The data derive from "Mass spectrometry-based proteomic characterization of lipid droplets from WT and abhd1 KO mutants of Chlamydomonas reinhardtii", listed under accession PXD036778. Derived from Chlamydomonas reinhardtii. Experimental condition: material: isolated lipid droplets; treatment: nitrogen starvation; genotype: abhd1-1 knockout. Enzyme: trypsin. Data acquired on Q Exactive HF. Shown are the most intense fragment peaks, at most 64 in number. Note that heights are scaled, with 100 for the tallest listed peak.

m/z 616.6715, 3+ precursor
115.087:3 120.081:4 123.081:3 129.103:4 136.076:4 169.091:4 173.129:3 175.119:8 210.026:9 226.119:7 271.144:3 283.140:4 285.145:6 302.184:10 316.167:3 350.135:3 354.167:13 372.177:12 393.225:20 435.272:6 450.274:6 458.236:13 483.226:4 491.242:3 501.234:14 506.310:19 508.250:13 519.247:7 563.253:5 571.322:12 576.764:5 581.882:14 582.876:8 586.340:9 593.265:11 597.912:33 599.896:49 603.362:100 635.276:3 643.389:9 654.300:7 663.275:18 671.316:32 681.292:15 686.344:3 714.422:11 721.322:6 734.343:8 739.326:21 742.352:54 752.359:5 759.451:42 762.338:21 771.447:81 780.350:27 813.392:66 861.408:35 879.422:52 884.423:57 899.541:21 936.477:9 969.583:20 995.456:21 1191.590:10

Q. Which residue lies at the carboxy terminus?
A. Residue: arginine (R).

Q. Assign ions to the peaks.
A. 175.119 is y1; 435.272 is y3; 506.310 is y4; 603.362 is y5; 302.184 is y5^2; 759.451 is y7; 969.583 is y9; 780.350 is b7; 879.422 is b8; 586.340 is y5-NH3; 663.275 is b6-H2O; 762.338 is b7-H2O; 861.408 is b8-H2O; 752.359 is a7; 316.167 is PAF internal; 120.081 is immonium F

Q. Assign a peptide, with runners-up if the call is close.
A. EGLDEHVVPIGVPAFLR
Certainty: firm, 99%

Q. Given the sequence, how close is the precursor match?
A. Theory gives m/z 616.6720; the error is then -0.8 ppm.

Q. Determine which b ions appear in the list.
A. b7 and b8.